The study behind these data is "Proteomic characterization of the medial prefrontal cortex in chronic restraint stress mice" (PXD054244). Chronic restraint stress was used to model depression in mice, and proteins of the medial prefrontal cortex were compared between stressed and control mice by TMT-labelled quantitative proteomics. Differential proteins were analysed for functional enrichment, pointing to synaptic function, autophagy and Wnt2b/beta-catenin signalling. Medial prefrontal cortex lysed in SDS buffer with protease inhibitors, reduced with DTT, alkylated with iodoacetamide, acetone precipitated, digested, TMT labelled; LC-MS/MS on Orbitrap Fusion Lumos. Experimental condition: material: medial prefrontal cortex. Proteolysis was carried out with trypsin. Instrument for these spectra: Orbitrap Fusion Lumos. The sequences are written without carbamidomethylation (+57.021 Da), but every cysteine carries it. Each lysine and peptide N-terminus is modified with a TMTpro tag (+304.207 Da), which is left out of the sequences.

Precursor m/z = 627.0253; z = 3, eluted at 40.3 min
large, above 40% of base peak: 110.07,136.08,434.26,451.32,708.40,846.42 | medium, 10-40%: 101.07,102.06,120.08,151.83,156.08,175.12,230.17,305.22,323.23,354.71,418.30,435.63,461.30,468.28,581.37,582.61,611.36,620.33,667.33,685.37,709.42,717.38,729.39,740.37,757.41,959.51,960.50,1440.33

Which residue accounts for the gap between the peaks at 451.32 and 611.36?
That is a gap of 160.04, so it matches cysteine (C) with carbamidomethylation (residue mass 160.03).

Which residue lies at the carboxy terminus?
K (lysine).

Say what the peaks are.
* 451.32 = y1 +K
* 611.36 = y2 +C
* 708.40 = y3 +P
* 354.71 = y3++
* 434.26 = b1 +E
* 717.38 = b4 +PGE
* 846.42 = b5 +E
* 959.51 = b6 +L
* 102.06 = imm(E)
* 305.22 = tag ion

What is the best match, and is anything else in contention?
EPGEELVIPCK
Estimated confidence: confident, 99%
Runners-up: none found

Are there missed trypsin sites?
No site was missed.

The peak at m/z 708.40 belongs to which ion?
The peak at m/z 708.40 belongs to y3, i.e. the last 3 residues (PCK), charge 1+.

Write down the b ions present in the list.
b1, b4, b5 and b6.